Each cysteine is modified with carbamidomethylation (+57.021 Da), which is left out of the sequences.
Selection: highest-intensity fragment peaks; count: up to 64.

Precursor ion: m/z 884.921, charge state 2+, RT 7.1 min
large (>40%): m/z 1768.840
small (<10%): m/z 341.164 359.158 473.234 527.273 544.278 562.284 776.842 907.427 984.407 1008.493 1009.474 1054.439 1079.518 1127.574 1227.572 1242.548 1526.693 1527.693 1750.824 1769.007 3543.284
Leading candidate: TQELAFATHQDPADPK
P(correct): 0.90
PTMs: none; Molecular formula: C77H117N21O27; Calculated monoisotopic mass: 1767.8428 Da; Matched intensity: 9%; Bond coverage: 6 of 15; Protein's organism: Mus musculus; Neutral mass: 1767.827 Da; Order not fixed by the main ion series: T1-E3, L4-F6, H9-Q10, P12-K16
Ions assigned: {"y5": 527.273, "y8": 907.427, "y9": 1008.493, "y10": 1079.518, "b3": 359.158, "b10": 1127.574}

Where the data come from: The specimen is from Mus musculus. The peptides result from digestion with trypsin. What were the spectra measured on? timsTOF Pro.